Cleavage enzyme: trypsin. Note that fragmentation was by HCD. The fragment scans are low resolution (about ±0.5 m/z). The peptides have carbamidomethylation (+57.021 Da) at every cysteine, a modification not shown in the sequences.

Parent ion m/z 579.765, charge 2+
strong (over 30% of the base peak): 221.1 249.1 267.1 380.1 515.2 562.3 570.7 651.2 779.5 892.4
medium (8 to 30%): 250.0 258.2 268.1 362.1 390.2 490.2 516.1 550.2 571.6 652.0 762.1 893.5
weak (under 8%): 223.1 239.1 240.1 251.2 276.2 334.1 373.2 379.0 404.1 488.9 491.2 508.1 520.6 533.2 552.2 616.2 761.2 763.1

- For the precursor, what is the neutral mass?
  Applying (m/z − 1.00728) × 2 yields 1157.515 Da.

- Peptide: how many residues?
  Residue count: 9.

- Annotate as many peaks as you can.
  239.1 [a_2], 249.1 [b_2-H2O], 258.2 [y_2-H2O], 267.1 [b_2], 276.2 [y_2], 362.1 [b_3-H2O], 373.2 [y_3-NH3], 380.1 [b_3], 390.2 [y_3], 490.2 [b_4-H2O], 508.1 [b_4], 515.2 [y_8²⁺], 533.2 [y_4-NH3], 550.2 [y_4], 570.7 [precursor-H2O²⁺], 651.2 [y_5], 652.0 [y_5+i], 761.2 [y_6-H2O], 779.5 [y_6], 892.4 [y_7], 893.5 [y_7+i]

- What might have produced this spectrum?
  EHLQTCNEK - 99%

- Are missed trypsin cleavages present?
  No missed sites.

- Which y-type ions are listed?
  y2, y3, y4, y5, y6, y7 and y8.

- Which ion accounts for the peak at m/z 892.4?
  You are looking at y_7 at m/z 892.4, which corresponds to the last 7 residues (LQTCNEK), charge 1+.